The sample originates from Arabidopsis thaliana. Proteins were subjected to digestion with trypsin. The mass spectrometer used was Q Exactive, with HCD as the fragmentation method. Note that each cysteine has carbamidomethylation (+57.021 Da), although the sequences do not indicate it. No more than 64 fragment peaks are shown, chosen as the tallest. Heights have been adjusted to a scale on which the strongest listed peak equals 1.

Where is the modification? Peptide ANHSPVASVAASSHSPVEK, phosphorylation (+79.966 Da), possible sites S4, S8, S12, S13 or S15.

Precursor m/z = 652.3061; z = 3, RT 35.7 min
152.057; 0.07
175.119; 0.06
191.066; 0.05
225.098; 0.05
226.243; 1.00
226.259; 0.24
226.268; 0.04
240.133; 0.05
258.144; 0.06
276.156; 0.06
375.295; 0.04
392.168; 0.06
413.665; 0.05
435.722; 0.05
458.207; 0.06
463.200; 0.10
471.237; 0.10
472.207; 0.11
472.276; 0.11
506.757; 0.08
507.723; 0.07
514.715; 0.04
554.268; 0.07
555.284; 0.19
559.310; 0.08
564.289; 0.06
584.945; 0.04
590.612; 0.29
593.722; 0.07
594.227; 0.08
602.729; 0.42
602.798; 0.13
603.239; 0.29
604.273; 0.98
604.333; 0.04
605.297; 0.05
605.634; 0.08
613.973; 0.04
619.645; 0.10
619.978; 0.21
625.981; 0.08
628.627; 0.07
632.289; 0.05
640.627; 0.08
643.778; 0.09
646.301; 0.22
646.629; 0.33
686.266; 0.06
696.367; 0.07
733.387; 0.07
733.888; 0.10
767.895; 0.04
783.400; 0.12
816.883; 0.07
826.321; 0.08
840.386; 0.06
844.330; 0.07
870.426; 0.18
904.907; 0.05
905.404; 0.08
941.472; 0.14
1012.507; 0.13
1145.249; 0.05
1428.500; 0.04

S4, not S8, is consistent with b6 at 686.266 and y15^2 at 733.387. ion(s): y8 at 870.426, y9 at 941.472 and y10 at 1012.507 | fits: S4 | does not fit: S12. Localization to S4 is in line with y8 at 870.426, y9 at 941.472 and y10 at 1012.507; localization to S13 is not. Site assignment: S4 (ANHS[Phospho]PVASVAASSHSPVEK).

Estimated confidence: 99%
Explained peaks: 258.14 y2-H2O | 276.16 y2 | 392.17 b4-H3PO4 | 413.67 b8-H2O^2 | 435.72 y8^2 | 463.20 b9-H2O^2 | 471.24 y9^2 | 472.21 b9^2 | 472.28 y4 | 506.76 y10^2 | 507.72 b10^2 | 559.31 y5 | 590.61 y17^3 | 619.65 p-H3PO4^3 | 619.98 p-H3PO4^3 iso1 | 628.63 y18^3 | 646.30 p-H2O^3 | 646.63 p-NH3^3 | 686.27 b6 | 696.37 y6 | 733.39 y15^2 | 733.89 y15^2 iso1 | 767.90 y16-H3PO4^2 | 783.40 y7 | 816.88 y16^2 | 826.32 b8-H2O | 840.39 b17^2 | 844.33 b8 | 870.43 y8 | 904.91 b18^2 | 905.40 b18^2 iso1 | 941.47 y9 | 1012.51 y10